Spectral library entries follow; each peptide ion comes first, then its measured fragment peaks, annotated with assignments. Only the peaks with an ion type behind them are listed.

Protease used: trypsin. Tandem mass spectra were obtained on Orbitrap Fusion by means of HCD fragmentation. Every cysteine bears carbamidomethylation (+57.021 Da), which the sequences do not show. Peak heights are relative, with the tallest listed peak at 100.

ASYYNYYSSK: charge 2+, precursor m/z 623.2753
> mz: 136.075 intensity: 100 assignment: immonium Y
> mz: 129.102 intensity: 71 assignment: y1-H2O
> mz: 147.112 intensity: 43 assignment: y1
> mz: 924.409 intensity: 38 assignment: y7
> mz: 761.347 intensity: 24 assignment: y6
> mz: 130.086 intensity: 21 assignment: y1-NH3
> mz: 159.076 intensity: 19 assignment: b2
> mz: 304.129 intensity: 13 assignment: b3-H2O
> mz: 647.304 intensity: 13 assignment: y5
> mz: 1087.473 intensity: 13 assignment: y8
> mz: 141.066 intensity: 11 assignment: b2-H2O
> mz: 131.081 intensity: 10 assignment: a2
> mz: 321.176 intensity: 10 assignment: y3
Est. probability: 0.99

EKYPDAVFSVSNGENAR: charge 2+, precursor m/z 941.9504
> mz: 421.207 intensity: 100 assignment: b3
> mz: 1462.688 intensity: 95 assignment: y14
> mz: 240.133 intensity: 75 assignment: b2-H2O
> mz: 1080.502 intensity: 74 assignment: y10
> mz: 933.437 intensity: 55 assignment: y9
> mz: 258.144 intensity: 32 assignment: b2
> mz: 747.336 intensity: 30 assignment: y7
> mz: 1179.572 intensity: 26 assignment: y11
> mz: 1250.610 intensity: 25 assignment: y12
> mz: 284.123 intensity: 23 assignment: PDA internal
> mz: 383.192 intensity: 22 assignment: PDAV internal
> mz: 403.197 intensity: 19 assignment: b3-H2O
> mz: 846.406 intensity: 14 assignment: y8
> mz: 175.118 intensity: 13 assignment: y1
> mz: 546.258 intensity: 13 assignment: y5
> mz: 813.879 intensity: 11 assignment: y15++ 13C
> mz: 213.086 intensity: 10 assignment: PD internal
> mz: 518.261 intensity: 9 assignment: b4
> mz: 803.389 intensity: 9 assignment: b7
> mz: 813.379 intensity: 9 assignment: y15++
> mz: 786.388 intensity: 8 assignment: b7-H2O 13C
> mz: 785.379 intensity: 8 assignment: b7-H2O
> mz: 360.198 intensity: 8 assignment: y3
> mz: 932.941 intensity: 8 assignment: precursor-H2O++
> mz: 530.259 intensity: 7 assignment: PDAVF internal
> mz: 660.307 intensity: 7 assignment: y6
> mz: 731.852 intensity: 7 assignment: y14++
> mz: 704.325 intensity: 6 assignment: b6
> mz: 376.149 intensity: 6 assignment: YPD internal
> mz: 686.312 intensity: 6 assignment: b6-H2O
Est. probability: 0.99

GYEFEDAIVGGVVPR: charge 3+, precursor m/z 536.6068
> mz: 584.349 intensity: 100 assignment: y6
> mz: 193.097 intensity: 39 assignment: a2
> mz: 683.417 intensity: 33 assignment: y7
> mz: 527.328 intensity: 27 assignment: y5
> mz: 371.239 intensity: 17 assignment: y3
> mz: 136.076 intensity: 17 assignment: immonium Y
> mz: 272.171 intensity: 13 assignment: y2
> mz: 812.306 intensity: 10 assignment: b7
> mz: 221.092 intensity: 10 assignment: b2
> mz: 255.145 intensity: 8 assignment: y2-NH3
> mz: 470.307 intensity: 5 assignment: y4
> mz: 277.118 intensity: 5 assignment: EF internal
> mz: 249.123 intensity: 5 assignment: EF-CO internal
> mz: 925.389 intensity: 5 assignment: b8
> mz: 214.118 intensity: 4 assignment: VGG internal
> mz: 350.134 intensity: 4 assignment: b3
> mz: 175.118 intensity: 4 assignment: y1
> mz: 157.097 intensity: 4 assignment: VG internal
> mz: 392.144 intensity: 4 assignment: FED internal
> mz: 796.501 intensity: 3 assignment: y8
> mz: 463.181 intensity: 3 assignment: FEDA internal
> mz: 342.212 intensity: 3 assignment: y7++
> mz: 741.271 intensity: 3 assignment: b6
> mz: 313.186 intensity: 3 assignment: VGGV internal
> mz: 794.297 intensity: 2 assignment: b7-H2O
> mz: 293.113 intensity: 2 assignment: YE internal
> mz: 982.564 intensity: 2 assignment: y10
> mz: 259.107 intensity: 2 assignment: EF-H2O internal
> mz: 316.113 intensity: 2 assignment: EDA internal
> mz: 784.310 intensity: 2 assignment: a7
> mz: 626.243 intensity: 2 assignment: b5
> mz: 723.258 intensity: 2 assignment: b6-H2O
> mz: 907.380 intensity: 2 assignment: b8-H2O
Est. probability: 0.99

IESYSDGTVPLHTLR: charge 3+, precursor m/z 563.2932
> mz: 736.445 intensity: 100 assignment: y6
> mz: 215.139 intensity: 81 assignment: a2
> mz: 243.134 intensity: 47 assignment: b2
> mz: 175.119 intensity: 35 assignment: y1
> mz: 368.727 intensity: 20 assignment: y6++
> mz: 993.579 intensity: 18 assignment: y9
> mz: 1195.639 intensity: 14 assignment: y11
> mz: 526.308 intensity: 14 assignment: y4
> mz: 835.511 intensity: 13 assignment: y7
Est. probability: 0.99

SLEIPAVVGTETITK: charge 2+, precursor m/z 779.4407
> mz: 330.166 intensity: 100 assignment: b3
> mz: 1115.629 intensity: 97 assignment: y11
> mz: 201.123 intensity: 70 assignment: b2
> mz: 173.128 intensity: 64 assignment: a2
> mz: 848.472 intensity: 20 assignment: y8
> mz: 749.404 intensity: 19 assignment: y7
> mz: 268.166 intensity: 14 assignment: PAV internal
> mz: 169.097 intensity: 11 assignment: PA internal
> mz: 947.540 intensity: 10 assignment: y9
> mz: 558.319 intensity: 8 assignment: y11++
> mz: 1018.577 intensity: 8 assignment: y10
> mz: 197.128 intensity: 7 assignment: TI-H2O internal
> mz: 215.139 intensity: 7 assignment: TI internal
> mz: 367.234 intensity: 7 assignment: PAVV internal
> mz: 443.250 intensity: 6 assignment: b4
> mz: 243.134 intensity: 5 assignment: LE internal
> mz: 1097.619 intensity: 5 assignment: y11-H2O
> mz: 415.255 intensity: 5 assignment: a4
> mz: 141.102 intensity: 5 assignment: PA-CO internal
> mz: 462.292 intensity: 5 assignment: y4
> mz: 302.171 intensity: 4 assignment: a3
> mz: 248.160 intensity: 4 assignment: y2
> mz: 1228.713 intensity: 4 assignment: y12
> mz: 312.155 intensity: 3 assignment: b3-H2O
> mz: 692.383 intensity: 3 assignment: y6
> mz: 591.335 intensity: 3 assignment: y5
> mz: 1357.754 intensity: 3 assignment: y13
> mz: 147.113 intensity: 2 assignment: y1
> mz: 361.245 intensity: 2 assignment: y3
> mz: 424.256 intensity: 2 assignment: PAVVG internal
> mz: 525.304 intensity: 2 assignment: PAVVGT internal
> mz: 225.123 intensity: 1 assignment: LE-H2O internal
> mz: 731.393 intensity: 1 assignment: y7-H2O
Est. probability: 0.99